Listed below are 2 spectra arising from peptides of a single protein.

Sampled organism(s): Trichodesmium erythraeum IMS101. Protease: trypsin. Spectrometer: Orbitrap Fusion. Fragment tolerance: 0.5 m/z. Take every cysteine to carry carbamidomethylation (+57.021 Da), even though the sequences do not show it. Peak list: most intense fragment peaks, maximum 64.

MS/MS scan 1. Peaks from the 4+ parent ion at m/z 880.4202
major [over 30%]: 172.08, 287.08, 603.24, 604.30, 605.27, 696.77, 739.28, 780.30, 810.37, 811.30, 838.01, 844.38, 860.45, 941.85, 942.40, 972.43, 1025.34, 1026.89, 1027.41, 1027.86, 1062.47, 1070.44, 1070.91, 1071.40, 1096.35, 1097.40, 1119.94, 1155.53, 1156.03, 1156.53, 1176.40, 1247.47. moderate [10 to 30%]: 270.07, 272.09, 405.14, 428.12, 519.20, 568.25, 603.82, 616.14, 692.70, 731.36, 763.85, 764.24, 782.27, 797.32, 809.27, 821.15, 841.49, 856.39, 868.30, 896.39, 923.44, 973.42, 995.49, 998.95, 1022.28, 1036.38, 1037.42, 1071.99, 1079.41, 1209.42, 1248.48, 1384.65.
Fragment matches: 405.14: y3; 603.24: y5; 731.36: y6; 860.45: y7; 1062.47: y9; 1176.40: y10; 1247.47: y11; 1384.65: y12; 692.70: y12^2; 763.85: y14^2; 941.85: y18^2; 998.95: y19^2; 1027.41: y20^2; 1070.91: y21^2; 1119.94: y22^2; 1155.53: y23^2; 172.08: b2; 287.08: b3; 797.32: b7; 896.39: b8; 1025.34: b9; 1096.35: b10; 1209.42: b11; 270.07: b3-17; 616.14: b6-18; 1079.41: b10-17; 868.30: a8; 1097.40: b10+i; 1248.48: y11+i
Putative IDs:
- NGDPSYYVEAIAVSGIGDIAAAHANSDEKPTEEK, almost certain, 99%

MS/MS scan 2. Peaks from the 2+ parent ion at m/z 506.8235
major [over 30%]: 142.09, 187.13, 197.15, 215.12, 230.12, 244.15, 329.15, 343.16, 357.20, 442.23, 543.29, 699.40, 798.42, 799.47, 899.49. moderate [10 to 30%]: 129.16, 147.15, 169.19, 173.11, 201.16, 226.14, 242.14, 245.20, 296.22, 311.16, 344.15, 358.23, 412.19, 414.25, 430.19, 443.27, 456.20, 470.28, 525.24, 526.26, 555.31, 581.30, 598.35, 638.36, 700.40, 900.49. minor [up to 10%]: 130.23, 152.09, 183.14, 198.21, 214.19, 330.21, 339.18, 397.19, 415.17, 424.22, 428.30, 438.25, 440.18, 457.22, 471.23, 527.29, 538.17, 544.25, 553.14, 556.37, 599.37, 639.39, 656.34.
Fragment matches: 147.15: y1; 244.15: y2; 357.20: y3; 470.28: y4; 598.35: y5; 699.40: y6; 798.42: y7; 899.49: y8; 215.12: b2; 543.29: b5; 656.34: b6; 129.16: y1-18; 226.14: y2-18; 339.18: y3-18; 581.30: y5-17; 197.15: b2-18; 296.22: b3-18; 397.19: b4-18; 525.24: b5-18; 638.36: b6-18; 187.13: a2; 358.23: y3+i; 544.25: b5+i; 599.37: y5+i; 700.40: y6+i; 799.47: y7+i; 900.49: y8+i
Putative IDs:
- ITVTQILPK, almost certain, 99%

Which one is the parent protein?
Aminopeptidase N (Tery_0295, Q119P9).

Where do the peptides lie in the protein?
ITVTQILPK (475-483), NGDPSYYVEAIAVSGIGDIAAAHANSDEKPTEEK (660-693).

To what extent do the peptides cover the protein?
43 of 866 amino acid residues (5%).